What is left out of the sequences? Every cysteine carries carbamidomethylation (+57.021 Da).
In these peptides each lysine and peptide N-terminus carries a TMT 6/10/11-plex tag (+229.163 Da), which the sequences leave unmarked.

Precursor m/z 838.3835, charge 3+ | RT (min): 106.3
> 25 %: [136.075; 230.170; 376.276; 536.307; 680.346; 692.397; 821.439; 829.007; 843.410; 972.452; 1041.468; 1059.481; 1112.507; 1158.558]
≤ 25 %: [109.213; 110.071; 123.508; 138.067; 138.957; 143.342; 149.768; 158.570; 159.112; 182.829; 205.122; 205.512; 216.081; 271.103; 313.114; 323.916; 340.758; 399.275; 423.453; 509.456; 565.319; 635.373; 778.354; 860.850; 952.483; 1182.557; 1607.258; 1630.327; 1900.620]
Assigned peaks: y1 +K = 376.276 | y2 +C = 536.307 | y3 +V = 635.373 | y4 +G = 692.397 | y5 +E = 821.439 | y6 +M = 952.483 | y7 +C = 1112.507 | b3 +TYA = 565.319 | b4 +D = 680.346 | b5 +Y = 843.410 | b6 +E = 972.452 | b7 +S = 1059.481 | b8 +V = 1158.558 | b7-H2O = 1041.468 | Y immonium = 136.075 | intact tag = 230.170
Candidate: TYADYESVNECMEGVCK
Posterior probability: 0.99
Not ruled out: n/a
Intensity explained: 66%
Bond coverage: 13 of 16
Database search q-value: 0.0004
Protein's organism: Felis catus
Neutral mass: 2512.129 Da
Stretches of unproven order: T1-A3, N9-E10

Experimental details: Sample origin: Felis catus. Conditions of this sample: material: kidney medulla. The digestion used trypsin. What were the spectra measured on? Orbitrap Fusion Lumos.